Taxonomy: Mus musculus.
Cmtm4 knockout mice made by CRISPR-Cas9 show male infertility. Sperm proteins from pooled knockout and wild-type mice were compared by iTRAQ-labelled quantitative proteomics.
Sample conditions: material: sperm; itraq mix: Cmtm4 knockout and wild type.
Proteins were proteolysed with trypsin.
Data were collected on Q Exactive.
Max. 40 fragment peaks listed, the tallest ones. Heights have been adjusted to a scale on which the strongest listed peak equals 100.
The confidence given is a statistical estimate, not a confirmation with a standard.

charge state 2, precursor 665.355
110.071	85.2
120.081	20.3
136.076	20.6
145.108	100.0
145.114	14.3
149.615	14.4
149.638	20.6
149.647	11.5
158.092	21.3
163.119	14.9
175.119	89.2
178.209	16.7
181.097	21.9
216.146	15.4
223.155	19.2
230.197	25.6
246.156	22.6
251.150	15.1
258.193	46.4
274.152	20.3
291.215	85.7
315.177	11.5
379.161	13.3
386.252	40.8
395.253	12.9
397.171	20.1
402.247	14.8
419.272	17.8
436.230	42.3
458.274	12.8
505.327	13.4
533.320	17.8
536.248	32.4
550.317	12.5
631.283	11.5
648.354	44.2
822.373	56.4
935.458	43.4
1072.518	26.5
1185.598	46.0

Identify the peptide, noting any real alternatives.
{"(+144.10)-LHLSSPDNFR": "firm"}

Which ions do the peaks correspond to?
imm(H)	110.071
imm(F)	120.081
tag ion	145.108
y_1-17	158.092
y_1	175.119
internal HL-28	223.155
a_1	230.197
internal HL	251.150
b_1	258.193
b_2	395.253
y_3	436.230
y_5-17	631.283
y_7	822.373
y_8	935.458
y_9	1072.518

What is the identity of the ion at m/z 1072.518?
m/z 1072.518 is identified as y_9, representing the last 9 residues (HLSSPDNFR), charge 1+.

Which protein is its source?
Unconventional myosin-VI (Myo6, Q64331), residues 263 to 272.

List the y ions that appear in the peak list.
y1, y3, y7, y8 and y9.